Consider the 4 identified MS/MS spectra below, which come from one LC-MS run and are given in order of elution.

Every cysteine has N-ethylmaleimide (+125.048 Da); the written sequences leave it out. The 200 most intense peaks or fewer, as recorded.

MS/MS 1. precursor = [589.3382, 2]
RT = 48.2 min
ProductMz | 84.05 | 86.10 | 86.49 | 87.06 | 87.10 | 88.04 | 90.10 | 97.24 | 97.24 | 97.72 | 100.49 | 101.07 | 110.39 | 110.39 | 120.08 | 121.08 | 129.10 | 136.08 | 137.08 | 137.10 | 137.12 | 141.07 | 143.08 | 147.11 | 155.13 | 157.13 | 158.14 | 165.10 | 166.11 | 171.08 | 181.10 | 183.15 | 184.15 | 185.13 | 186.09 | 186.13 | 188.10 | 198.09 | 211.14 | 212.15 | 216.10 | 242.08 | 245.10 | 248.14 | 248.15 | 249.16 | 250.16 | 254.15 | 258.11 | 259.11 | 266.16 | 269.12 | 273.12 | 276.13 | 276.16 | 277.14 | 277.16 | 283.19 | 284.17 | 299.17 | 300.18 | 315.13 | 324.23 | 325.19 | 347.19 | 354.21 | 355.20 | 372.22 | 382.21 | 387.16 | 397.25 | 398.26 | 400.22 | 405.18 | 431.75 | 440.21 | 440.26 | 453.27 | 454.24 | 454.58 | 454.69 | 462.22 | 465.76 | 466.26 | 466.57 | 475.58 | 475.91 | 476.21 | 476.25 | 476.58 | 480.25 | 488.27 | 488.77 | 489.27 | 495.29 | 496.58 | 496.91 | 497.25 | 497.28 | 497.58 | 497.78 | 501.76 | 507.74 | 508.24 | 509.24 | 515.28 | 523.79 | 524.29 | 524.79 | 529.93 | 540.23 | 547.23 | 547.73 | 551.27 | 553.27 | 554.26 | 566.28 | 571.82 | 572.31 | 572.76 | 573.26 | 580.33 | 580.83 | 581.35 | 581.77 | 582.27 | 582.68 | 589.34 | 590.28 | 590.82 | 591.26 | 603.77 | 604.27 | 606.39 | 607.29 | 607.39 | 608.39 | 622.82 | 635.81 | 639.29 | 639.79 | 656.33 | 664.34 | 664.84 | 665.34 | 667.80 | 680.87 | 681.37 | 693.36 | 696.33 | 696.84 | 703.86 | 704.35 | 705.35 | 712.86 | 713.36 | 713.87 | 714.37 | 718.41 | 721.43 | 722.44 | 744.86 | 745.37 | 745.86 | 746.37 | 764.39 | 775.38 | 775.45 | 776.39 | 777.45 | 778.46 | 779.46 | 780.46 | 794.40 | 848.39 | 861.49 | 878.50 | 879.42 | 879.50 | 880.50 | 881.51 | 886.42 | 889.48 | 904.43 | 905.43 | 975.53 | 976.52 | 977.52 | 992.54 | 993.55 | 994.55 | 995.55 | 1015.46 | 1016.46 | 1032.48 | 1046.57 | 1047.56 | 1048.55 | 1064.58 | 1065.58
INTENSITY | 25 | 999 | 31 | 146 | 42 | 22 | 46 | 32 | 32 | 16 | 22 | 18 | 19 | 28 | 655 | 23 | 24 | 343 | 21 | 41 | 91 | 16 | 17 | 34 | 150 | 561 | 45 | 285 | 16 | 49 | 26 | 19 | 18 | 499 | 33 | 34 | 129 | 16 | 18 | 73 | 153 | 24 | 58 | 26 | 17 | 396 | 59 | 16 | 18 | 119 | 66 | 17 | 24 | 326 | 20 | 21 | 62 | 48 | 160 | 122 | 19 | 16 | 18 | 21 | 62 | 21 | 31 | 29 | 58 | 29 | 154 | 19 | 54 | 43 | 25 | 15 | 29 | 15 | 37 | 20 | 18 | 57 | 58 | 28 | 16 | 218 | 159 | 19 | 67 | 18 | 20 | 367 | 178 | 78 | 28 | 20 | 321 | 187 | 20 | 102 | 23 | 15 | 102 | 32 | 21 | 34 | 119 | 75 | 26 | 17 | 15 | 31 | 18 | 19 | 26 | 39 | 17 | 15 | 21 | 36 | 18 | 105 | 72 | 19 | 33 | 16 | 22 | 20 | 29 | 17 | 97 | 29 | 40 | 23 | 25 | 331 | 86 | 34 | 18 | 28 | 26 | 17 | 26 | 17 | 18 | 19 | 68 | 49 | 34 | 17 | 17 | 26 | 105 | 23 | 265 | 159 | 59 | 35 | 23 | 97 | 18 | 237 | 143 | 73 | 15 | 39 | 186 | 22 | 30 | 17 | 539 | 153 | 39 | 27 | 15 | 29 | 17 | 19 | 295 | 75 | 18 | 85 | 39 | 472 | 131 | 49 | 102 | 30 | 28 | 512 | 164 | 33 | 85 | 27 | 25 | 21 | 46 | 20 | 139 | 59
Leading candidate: LANTGNPIIEK[Label:13C(6)15N(2)]
Posterior probability: 99%
PTMs: a heavy SILAC label on K11; Calculated mass: 1176.6594 Da; Precursor mass error: +2.1 ppm
Fragment matches:
155.13,y1
284.17,y2
397.25,y3
607.39,y5
721.43,y6
778.46,y7
879.50,y8
440.26,y8^2
993.55,y9
497.28,y9^2
1064.58,y10
185.13,b2
299.17,b3
400.22,b4
137.12,y1-H2O
266.16,y2-H2O
861.49,y8-H2O
975.53,y9-H2O
976.52,y9-NH3
488.27,y9-H2O^2
488.77,y9-NH3^2
1046.57,y10-H2O
1047.56,y10-NH3
523.79,y10-H2O^2
382.21,b4-H2O
440.21,b5-NH3
553.27,b6-H2O
554.26,b6-NH3
764.39,b8-NH3
157.13,a2
372.22,a4
580.33,p-H2O^2
589.34,p^2
183.15,int(PI-CO)
186.09,int(AN)
188.10,int(NT-CO)
198.09,int(NT-H2O)
211.14,int(PI)
216.10,int(NT)
269.12,int(GNP)
273.12,int(NTG)
324.23,int(PII)
325.19,int(NPI)
387.16,int(NTGN)
453.27,int(PIIE)
84.05,immonium E-H2O
86.10,immonium L/I
87.06,immonium N
87.10,immonium L/I iso1
158.14,a2 iso1
186.13,b2 iso1
300.18,b3 iso1
398.26,y3 iso1
489.27,y9-NH3^2 iso1
497.78,y9^2 iso1
524.29,y10-H2O^2 iso1
524.79,y10-H2O^2 iso2
608.39,y5 iso1
722.44,y6 iso1
779.46,y7 iso1
780.46,y7 iso2
880.50,y8 iso1
881.51,y8 iso2
977.52,y9-NH3 iso1
994.55,y9 iso1
995.55,y9 iso2
1065.58,y10 iso1

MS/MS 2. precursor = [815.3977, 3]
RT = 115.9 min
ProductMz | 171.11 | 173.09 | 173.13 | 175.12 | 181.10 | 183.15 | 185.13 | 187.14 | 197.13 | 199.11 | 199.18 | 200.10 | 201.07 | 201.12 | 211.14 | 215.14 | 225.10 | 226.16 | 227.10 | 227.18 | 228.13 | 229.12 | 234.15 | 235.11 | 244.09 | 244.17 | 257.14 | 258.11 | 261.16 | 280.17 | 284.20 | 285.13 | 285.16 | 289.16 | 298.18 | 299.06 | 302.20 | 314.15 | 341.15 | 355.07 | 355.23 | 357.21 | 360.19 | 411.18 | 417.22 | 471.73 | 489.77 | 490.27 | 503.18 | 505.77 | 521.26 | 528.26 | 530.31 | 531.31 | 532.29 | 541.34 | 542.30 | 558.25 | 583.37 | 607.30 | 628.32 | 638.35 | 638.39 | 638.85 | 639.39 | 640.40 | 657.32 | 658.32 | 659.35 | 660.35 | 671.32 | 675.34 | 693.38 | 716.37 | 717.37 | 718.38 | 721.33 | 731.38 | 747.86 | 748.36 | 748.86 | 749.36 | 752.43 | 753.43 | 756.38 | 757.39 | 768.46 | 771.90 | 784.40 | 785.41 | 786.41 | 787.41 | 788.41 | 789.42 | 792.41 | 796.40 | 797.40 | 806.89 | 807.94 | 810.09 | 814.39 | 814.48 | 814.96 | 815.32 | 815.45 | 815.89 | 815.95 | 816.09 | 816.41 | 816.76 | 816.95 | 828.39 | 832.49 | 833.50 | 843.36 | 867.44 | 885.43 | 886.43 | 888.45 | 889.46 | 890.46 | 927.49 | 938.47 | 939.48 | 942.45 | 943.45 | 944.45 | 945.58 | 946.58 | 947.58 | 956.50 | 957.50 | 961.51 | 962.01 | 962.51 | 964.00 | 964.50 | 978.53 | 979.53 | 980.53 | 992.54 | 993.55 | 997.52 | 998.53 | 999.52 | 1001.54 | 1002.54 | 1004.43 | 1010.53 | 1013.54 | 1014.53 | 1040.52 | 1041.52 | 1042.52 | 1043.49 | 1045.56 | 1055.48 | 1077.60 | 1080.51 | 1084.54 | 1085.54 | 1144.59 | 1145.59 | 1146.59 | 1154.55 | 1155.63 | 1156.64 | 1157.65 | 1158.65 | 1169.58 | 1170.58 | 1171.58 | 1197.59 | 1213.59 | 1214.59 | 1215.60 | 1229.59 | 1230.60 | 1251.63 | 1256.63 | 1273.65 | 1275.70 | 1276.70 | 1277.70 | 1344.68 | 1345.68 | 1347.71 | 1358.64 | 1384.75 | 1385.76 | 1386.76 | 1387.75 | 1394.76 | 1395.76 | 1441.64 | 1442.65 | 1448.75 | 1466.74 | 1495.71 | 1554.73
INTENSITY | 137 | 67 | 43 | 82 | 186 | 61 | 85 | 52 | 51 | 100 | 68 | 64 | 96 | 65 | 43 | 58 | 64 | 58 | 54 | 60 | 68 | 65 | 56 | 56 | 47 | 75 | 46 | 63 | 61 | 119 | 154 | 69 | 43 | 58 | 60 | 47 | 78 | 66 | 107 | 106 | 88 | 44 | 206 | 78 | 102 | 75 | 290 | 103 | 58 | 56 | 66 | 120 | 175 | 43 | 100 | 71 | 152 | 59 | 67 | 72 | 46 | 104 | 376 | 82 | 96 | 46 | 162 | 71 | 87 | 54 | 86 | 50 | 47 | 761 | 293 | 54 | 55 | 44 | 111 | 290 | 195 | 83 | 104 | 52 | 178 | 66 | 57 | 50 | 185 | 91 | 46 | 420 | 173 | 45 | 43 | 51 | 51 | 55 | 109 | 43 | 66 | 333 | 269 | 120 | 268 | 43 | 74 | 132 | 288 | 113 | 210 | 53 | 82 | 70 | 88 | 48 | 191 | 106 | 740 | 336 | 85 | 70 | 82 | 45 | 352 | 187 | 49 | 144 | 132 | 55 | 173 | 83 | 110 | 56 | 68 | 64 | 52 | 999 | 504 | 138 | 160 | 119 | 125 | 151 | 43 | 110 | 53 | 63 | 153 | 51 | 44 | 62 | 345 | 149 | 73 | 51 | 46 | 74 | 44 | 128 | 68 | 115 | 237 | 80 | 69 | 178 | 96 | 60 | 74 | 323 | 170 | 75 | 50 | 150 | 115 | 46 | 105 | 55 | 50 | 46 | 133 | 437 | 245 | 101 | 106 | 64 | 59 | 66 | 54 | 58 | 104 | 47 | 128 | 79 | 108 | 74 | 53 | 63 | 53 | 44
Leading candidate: GIESHFITAQECITAGELQNR at M+2
Posterior probability: 99%
PTMs: only the fixed ones; Calculated mass: 2441.1645 Da; Taxon: Drosophila melanogaster
Fragment matches:
175.12,y1
289.16,y2
417.22,y3
530.31,y4
659.35,y5
716.37,y6
787.41,y7
888.45,y8
1001.54,y9
1229.59,y10
1358.64,y11
171.11,b2
671.32,b6
784.40,b7
1084.54,b10
1213.59,b11
607.30,b11^2
1441.64,b12
721.33,b12^2
1554.73,b13
828.39,b14^2
867.44,b8-H2O
938.47,b9-H2O
258.11,int(AGE)
531.31,y4 iso1
660.35,y5 iso1
717.37,y6 iso1
718.38,y6 iso2
785.41,b7 iso1
786.41,b7 iso2
788.41,y7 iso1
789.42,y7 iso2
889.46,y8 iso1
890.46,y8 iso2
939.48,b9-H2O iso1
1002.54,y9 iso1
1085.54,b10 iso1
1214.59,b11 iso1
1215.60,b11 iso2
1230.60,y10 iso1
1442.65,b12 iso1

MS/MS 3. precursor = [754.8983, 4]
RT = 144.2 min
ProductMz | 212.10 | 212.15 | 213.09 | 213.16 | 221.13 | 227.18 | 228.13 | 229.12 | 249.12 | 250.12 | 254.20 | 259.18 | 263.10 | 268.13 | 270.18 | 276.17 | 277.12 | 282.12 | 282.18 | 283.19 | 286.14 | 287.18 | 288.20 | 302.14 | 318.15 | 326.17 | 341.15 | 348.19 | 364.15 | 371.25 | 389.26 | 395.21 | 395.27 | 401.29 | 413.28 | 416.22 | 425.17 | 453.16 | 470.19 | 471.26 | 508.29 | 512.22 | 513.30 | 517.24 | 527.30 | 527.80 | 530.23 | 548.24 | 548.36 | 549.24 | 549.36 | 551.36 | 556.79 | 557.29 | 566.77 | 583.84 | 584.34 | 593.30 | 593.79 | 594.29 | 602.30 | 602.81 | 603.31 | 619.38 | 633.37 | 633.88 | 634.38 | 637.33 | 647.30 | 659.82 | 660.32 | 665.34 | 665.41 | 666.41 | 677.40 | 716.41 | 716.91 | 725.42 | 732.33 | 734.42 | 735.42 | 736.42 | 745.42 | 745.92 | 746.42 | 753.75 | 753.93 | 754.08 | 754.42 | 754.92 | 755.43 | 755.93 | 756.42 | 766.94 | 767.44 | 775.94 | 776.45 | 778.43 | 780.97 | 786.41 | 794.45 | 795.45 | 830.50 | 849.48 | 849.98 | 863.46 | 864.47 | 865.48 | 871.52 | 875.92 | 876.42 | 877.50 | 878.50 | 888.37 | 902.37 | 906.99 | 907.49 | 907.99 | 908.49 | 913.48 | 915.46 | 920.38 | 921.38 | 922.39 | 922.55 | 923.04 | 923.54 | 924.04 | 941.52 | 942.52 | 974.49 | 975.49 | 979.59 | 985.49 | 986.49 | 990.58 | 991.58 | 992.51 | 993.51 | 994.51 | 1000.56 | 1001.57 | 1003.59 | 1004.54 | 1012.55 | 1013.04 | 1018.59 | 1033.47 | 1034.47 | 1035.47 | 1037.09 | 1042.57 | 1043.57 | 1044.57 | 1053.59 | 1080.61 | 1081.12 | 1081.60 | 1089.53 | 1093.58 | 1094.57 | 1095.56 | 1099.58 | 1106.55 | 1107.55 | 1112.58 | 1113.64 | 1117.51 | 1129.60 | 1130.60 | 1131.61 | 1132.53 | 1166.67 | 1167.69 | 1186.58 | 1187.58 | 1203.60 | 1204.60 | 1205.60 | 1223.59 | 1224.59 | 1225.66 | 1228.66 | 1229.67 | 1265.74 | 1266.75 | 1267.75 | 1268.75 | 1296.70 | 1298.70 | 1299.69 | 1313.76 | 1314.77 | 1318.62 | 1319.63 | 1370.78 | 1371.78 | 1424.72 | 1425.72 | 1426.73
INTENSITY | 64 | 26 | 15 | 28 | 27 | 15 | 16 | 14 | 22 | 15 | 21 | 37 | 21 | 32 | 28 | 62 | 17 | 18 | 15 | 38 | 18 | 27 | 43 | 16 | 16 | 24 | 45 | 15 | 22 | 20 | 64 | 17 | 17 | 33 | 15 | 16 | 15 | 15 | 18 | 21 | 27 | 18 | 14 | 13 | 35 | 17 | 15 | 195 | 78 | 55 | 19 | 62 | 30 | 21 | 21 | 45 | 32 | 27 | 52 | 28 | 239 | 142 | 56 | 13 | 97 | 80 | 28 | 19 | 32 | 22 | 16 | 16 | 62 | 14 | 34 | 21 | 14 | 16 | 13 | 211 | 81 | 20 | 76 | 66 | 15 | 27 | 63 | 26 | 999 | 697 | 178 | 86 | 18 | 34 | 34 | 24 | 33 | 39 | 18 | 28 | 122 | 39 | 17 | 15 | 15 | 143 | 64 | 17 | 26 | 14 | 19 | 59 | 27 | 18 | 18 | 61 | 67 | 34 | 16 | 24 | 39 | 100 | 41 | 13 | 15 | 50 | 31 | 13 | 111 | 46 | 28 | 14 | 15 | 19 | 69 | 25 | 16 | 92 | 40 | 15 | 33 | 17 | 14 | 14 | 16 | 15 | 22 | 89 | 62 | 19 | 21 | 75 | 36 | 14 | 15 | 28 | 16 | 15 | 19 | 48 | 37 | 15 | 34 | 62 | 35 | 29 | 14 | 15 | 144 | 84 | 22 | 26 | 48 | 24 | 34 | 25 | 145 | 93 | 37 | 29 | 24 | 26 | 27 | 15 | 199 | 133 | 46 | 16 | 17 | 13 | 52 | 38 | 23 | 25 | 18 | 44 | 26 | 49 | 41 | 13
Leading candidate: FKLPPGHYLIVPSTFDPNEEGEFIIR at M+1
Posterior probability: 99%
PTMs: none; Calculated mass: 3014.5542 Da
Fragment matches:
288.20,y2
401.29,y3
548.36,y4
677.40,y5
734.42,y6
863.46,y7
992.51,y8
1106.55,y9
1203.60,y10
602.30,y10^2
1318.62,y11
659.82,y11^2
875.92,y15^2
276.17,b2
389.26,b3
1053.59,b9
527.30,b9^2
1166.67,b10
583.84,b10^2
1265.74,b11
633.37,b11^2
725.42,b13^2
775.94,b14^2
849.48,b15^2
906.99,b16^2
1012.55,b18^2
716.41,y6-H2O
974.49,y8-H2O
1089.53,y9-NH3
1186.58,y10-NH3
593.30,y10-H2O^2
593.79,y10-NH3^2
371.25,b3-H2O
766.94,b14-H2O^2
212.10,int(PN)
213.09,int(DP)
213.16,int(IV)
221.13,int(TF-CO)
227.18,int(LI)
249.12,int(TF)
263.10,int(FD)
268.13,int(PST-H2O)
277.12,int(EF)
286.14,int(PST)
341.15,int(PNE)
364.15,int(TFD)
470.19,int(PNEE)
548.24,int(PSTFD)
665.34,int(PPGHYL)
527.80,b9^2 iso1
549.24,int(PSTFD) iso1
549.36,y4 iso1
584.34,b10^2 iso1
594.29,y10-NH3^2 iso1
602.81,y10^2 iso1
603.31,y10^2 iso2
633.88,b11^2 iso1
634.38,b11^2 iso2
660.32,y11^2 iso1
735.42,y6 iso1
736.42,y6 iso2
767.44,b14-H2O^2 iso1
776.45,b14^2 iso1
849.98,b15^2 iso1
864.47,y7 iso1
876.42,y15^2 iso1
907.49,b16^2 iso1
907.99,b16^2 iso2
908.49,b16^2 iso3
993.51,y8 iso1
994.51,y8 iso2
1013.04,b18^2 iso1
1107.55,y9 iso1
1167.69,b10 iso1
1187.58,y10-NH3 iso1
1204.60,y10 iso1
1205.60,y10 iso2
1266.75,b11 iso1
1267.75,b11 iso2
1268.75,b11 iso3
1319.63,y11 iso1

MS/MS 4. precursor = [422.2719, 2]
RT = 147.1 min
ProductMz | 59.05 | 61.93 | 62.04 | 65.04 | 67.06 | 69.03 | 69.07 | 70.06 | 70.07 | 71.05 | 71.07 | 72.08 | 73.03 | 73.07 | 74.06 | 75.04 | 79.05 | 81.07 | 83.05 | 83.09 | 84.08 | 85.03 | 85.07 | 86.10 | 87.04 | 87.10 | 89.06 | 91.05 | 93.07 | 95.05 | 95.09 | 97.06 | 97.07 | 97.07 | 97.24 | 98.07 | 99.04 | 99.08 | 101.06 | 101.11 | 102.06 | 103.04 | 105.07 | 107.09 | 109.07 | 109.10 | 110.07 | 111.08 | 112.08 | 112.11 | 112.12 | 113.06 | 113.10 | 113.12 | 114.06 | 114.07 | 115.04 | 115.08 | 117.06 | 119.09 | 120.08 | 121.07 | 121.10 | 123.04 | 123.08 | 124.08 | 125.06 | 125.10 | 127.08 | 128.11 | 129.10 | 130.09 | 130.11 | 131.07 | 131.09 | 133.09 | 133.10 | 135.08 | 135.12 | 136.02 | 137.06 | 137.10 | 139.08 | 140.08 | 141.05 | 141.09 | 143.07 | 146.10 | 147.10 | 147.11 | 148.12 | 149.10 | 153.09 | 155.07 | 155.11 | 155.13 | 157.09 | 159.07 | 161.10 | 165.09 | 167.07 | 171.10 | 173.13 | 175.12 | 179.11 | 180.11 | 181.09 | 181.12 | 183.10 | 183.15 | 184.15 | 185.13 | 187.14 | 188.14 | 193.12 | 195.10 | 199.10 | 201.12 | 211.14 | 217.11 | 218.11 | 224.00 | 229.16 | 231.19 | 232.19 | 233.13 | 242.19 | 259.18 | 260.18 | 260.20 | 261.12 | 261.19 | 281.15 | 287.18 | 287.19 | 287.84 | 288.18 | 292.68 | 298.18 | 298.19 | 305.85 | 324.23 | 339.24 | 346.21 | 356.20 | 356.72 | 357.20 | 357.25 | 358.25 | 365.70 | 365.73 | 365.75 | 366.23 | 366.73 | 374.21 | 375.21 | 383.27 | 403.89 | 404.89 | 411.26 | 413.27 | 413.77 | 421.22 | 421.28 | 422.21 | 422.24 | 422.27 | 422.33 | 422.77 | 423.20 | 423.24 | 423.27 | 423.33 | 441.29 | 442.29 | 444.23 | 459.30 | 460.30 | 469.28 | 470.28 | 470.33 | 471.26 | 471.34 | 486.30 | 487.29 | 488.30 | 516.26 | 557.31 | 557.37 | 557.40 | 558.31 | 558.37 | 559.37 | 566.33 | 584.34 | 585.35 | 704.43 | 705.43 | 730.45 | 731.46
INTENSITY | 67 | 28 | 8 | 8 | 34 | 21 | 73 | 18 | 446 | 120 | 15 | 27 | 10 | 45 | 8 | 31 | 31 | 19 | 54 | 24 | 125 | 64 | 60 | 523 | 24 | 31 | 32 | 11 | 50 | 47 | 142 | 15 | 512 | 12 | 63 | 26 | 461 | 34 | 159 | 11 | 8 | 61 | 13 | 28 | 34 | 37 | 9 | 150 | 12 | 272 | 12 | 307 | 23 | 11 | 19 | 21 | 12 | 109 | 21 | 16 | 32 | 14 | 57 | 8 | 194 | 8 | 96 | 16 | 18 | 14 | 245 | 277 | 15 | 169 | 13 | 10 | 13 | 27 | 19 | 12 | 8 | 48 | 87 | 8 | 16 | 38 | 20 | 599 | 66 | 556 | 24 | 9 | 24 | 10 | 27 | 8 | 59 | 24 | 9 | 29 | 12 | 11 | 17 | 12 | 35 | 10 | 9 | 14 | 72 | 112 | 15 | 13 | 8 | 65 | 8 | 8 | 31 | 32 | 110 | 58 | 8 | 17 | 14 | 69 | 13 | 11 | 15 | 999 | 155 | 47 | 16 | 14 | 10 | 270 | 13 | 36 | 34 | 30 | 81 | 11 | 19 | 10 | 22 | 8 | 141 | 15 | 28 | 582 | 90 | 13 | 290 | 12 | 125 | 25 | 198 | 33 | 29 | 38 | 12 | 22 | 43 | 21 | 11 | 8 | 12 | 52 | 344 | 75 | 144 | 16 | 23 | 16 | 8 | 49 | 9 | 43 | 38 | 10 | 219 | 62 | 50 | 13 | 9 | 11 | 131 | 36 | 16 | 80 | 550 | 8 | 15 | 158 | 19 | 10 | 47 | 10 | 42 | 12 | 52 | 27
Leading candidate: [Delta:H(2)C(2)]-IFSLPIK
Posterior probability: 85%
PTMs: an acetaldehyde adduct on the N-terminus; Calculated mass: 842.5266 Da; Precursor mass error: +3.2 ppm
Fragment matches:
147.11,y1
260.20,y2
357.25,y3
470.33,y4
557.37,y5
704.43,y6
287.18,b2
374.21,b3
487.29,b4
584.34,b5
129.10,y1-H2O
130.09,y1-NH3
242.19,y2-H2O
339.24,y3-H2O
356.20,b3-H2O
469.28,b4-H2O
566.33,b5-H2O
112.11,a1
259.18,a2
346.21,a3
459.30,a4
413.27,p-H2O^2
422.27,p^2
173.13,int(SL-CO)
183.15,int(LP-CO)
201.12,int(SL)
211.14,int(LP)
298.18,int(SLP)
324.23,int(LPI)
411.26,int(SLPI)
70.07,immonium P
84.08,immonium K-NH3
86.10,immonium L/I
101.11,immonium K
120.08,immonium F
71.07,immonium P iso1
87.10,immonium L/I iso1
130.11,y1-H2O iso1
131.09,y1-NH3 iso1
148.12,y1 iso1
184.15,int(LP-CO) iso1
260.18,a2 iso1
261.19,a2 iso2
288.18,b2 iso1
357.20,b3-H2O iso1
358.25,y3 iso1
375.21,b3 iso1
413.77,p-H2O^2 iso1
422.77,p^2 iso1
423.27,p^2 iso2
460.30,a4 iso1
470.28,b4-H2O iso1
471.34,y4 iso1
488.30,b4 iso1
558.37,y5 iso1
559.37,y5 iso2
585.35,b5 iso1
705.43,y6 iso1

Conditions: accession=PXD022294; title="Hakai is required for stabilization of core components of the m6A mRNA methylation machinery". The sample analysed here came from Drosophila melanogaster. Experimental condition: strain: S2R+; material: cells; silac mix: Hakai knockdown (heavy) vs lacZ control knockdown (light), forward. enzyme=trypsin. The instrument was Q Exactive Plus, and the fragmentation method was HCD.